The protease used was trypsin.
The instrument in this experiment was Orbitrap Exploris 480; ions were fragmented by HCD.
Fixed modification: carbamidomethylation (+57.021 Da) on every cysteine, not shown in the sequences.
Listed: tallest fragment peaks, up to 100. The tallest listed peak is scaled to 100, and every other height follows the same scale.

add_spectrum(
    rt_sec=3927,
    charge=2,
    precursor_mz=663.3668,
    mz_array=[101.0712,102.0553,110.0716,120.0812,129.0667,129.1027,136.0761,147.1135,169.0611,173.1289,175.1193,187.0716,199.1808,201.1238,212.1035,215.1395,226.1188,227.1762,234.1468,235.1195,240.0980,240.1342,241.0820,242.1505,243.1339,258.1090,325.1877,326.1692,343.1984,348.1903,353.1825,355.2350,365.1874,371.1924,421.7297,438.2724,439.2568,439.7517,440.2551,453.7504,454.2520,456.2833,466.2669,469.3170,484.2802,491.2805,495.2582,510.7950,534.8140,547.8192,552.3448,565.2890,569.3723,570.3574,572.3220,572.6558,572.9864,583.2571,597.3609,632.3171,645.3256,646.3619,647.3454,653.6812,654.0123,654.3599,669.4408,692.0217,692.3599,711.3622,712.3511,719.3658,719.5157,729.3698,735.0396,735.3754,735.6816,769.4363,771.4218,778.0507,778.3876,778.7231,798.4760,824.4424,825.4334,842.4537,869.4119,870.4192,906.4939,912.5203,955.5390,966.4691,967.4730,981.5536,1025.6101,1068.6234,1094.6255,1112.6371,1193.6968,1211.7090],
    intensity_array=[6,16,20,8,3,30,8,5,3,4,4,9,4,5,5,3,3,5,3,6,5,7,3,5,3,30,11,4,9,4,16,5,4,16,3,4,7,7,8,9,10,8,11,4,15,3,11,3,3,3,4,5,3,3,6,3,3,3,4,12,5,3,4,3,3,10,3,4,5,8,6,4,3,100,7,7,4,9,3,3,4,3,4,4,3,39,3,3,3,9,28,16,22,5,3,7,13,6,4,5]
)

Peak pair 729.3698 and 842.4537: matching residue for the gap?
That is a gap of 113.0839, so it matches leucine or isoleucine (L/I) (residue mass 113.0841).

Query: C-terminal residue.
Lysine (K).

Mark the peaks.
147.1135: y1, 234.1468: y2, 348.1903: y3, 495.2582: y4, 632.3171: y5, 729.3698: y6, 365.1874: y6^2+, 842.4537: y7, 421.7297: y7^2+, 955.5390: y8, 1068.6234: y9, 534.8140: y9^2+, 187.0716: b2, 258.1090: b3, 371.1924: b4, 484.2802: b5, 597.3609: b6, 129.1027: y1-18, 711.3622: y6-18, 712.3511: y6-17, 824.4424: y7-18, 825.4334: y7-17, 169.0611: b2-18, 240.0980: b3-18, 353.1825: b4-18, 466.2669: b5-18, 102.0553: a1, 343.1984: a4, 456.2833: a5, 654.3599: prec-18^2+, 101.0712: internal-GA-28, 129.0667: internal-GA, 199.1808: internal-LL-28, 227.1762: internal-LL, 235.1195: internal-PH, 242.1505: internal-GAL, 355.2350: internal-GALL, 110.0716: immonium H, 120.0812: immonium F

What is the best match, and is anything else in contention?
EGALLLPHFNSK, probability 99%

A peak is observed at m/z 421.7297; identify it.
At m/z 421.7297 the ion is y7^2+, which denotes the last 7 residues (LPHFNSK), charge 2+.

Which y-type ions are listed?
y1, y2, y3, y4, y5, y6, y7, y8 and y9.

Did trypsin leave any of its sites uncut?
Zero.